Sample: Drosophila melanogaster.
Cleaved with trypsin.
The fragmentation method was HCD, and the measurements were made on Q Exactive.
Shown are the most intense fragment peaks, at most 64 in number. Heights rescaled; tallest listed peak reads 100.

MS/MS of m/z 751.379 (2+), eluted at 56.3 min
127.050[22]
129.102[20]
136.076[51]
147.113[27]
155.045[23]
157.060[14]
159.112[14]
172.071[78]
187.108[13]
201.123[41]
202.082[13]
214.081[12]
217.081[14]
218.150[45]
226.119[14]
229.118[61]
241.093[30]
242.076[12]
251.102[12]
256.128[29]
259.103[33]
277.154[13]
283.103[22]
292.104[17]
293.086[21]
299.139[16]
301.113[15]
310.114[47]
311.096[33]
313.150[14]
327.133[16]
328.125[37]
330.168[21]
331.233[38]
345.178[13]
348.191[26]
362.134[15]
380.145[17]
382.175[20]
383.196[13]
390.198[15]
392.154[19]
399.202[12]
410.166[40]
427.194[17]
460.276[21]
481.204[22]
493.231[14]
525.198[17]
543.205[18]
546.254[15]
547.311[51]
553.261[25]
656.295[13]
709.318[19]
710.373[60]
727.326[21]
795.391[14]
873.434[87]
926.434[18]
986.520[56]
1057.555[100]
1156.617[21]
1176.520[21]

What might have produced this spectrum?
GNSSVALYYSEIAK
Match probability: 99%

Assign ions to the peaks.
1057.555 (y9), 873.434 (y7), 172.071 (b2), 710.373 (y6), 986.520 (y8), 547.311 (y5), 136.076 (Y immonium), 218.150 (y2), 201.123 (y2-NH3), 331.233 (y3), 328.125 (b4-H2O), 259.103 (b3), 241.093 (b3-H2O), 147.113 (y1), 348.191 (int. ALY), 155.045 (b2-NH3), 330.168 (int. SEI), 460.276 (y4), 1156.617 (y10), 129.102 (y1-H2O), 543.205 (int. YYSE), 427.194 (b5-H2O), 380.145 (int. YSE), 327.133 (int. YY), 299.139 (int. YY-CO), 362.134 (int. YSE-H2O), 217.081 (int. SE), 159.112 (int. SV-CO), 493.231 (int. YSEI), 277.154 (int. LY), 345.178 (int. SSVA), 187.108 (int. SV), 202.082 (int. NS), 242.076 (b3-NH3), 251.102 (int. YS)

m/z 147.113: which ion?
m/z 147.113 is assigned as y1, that is, the last residue (K), charge 1+.

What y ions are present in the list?
y1, y2, y3, y4, y5, y6, y7, y8, y9 and y10.